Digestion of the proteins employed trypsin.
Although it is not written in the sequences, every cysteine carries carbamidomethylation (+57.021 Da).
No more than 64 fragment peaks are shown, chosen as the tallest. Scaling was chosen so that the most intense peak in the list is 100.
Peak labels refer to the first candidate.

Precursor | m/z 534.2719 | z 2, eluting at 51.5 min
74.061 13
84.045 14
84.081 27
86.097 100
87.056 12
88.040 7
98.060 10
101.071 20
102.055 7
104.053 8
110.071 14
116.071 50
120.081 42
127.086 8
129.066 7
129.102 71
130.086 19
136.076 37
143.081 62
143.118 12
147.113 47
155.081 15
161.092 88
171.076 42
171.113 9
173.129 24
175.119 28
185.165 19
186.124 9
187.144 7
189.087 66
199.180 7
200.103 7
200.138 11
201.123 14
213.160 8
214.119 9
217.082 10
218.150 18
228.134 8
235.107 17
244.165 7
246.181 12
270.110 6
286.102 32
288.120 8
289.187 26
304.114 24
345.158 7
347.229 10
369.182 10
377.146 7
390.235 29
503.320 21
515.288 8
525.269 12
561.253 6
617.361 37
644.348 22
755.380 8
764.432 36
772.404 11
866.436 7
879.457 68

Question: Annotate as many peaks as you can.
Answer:
- L/I immonium, 86.097
- a2, 161.092
- y1-H2O, 129.102
- y8, 879.457
- b2, 189.087
- int AA, 143.081
- y1, 147.113
- F immonium, 120.081
- b2-H2O, 171.076
- y6, 617.361
- y7, 764.432
- b3-H2O, 286.102
- y4, 390.235
- K-NH3 immonium, 84.081
- y3, 289.187
- b3, 304.114
- y5, 503.320
- y1-NH3, 130.086
- y2, 218.150
- y2-NH3, 201.123
- T immonium, 74.061
- prec-H2O^2, 525.269
- N immonium, 87.056
- y2-H2O, 200.138
- int TD, 217.082
- int NL, 228.134
- int DFN, 377.146
- D immonium, 88.040

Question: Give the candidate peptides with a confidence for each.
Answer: STDFNLTAAK
Estimated confidence: secure
Alternatives: n/a

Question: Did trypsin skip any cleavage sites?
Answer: No.

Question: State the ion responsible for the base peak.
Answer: The peak at m/z 86.097 comes from L/I immonium, that is, the immonium ion of leucine or isoleucine.

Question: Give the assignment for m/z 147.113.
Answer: m/z 147.113 represents y1, namely the last residue (K), charge 1+.

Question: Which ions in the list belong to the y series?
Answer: y1, y2, y3, y4, y5, y6, y7 and y8.